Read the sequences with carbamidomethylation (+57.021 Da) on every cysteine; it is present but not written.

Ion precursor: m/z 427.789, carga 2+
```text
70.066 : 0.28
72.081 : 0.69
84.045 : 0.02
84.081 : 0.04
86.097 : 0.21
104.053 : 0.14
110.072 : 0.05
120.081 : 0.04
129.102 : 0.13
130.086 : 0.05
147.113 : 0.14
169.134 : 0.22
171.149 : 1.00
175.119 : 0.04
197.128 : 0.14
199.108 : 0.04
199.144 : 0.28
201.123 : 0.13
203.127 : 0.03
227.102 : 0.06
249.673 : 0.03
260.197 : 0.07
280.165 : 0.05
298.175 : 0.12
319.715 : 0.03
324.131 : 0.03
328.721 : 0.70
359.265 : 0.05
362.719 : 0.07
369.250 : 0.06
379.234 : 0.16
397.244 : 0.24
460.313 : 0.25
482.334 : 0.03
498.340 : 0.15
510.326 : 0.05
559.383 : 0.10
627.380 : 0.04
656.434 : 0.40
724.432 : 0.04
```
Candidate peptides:
- VVPVTVIK, probability 0.99
Modified residues: none; Molecular formula: C41H75N9O10; Calculated monoisotopic mass: 853.5637 Da; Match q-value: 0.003; Observed mass: 853.563 Da; Order not fixed by the main ion series: none
Assignments:
147.113: y1
260.197: y2
359.265: y3
460.313: y4
559.383: y5
656.434: y6
328.721: y6(2+)
199.144: b2
129.102: y1-18
130.086: y1-17
319.715: y6-18(2+)
369.250: y7-18(2+)
171.149: a2
169.134: int VP-28
197.128: int VP
201.123: int VT
280.165: int PVT-18
298.175: int PVT
397.244: int VPVT
510.326: int PVTVI
70.066: P immonium
72.081: V immonium
84.081: K-17 immonium
86.097: L/I immonium

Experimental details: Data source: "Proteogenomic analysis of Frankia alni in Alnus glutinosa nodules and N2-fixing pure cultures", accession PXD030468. Material from Frankia alni was analysed. Recorded for this sample: strain: ACN14a. Proteolysis: trypsin. Measured on Q Exactive HF.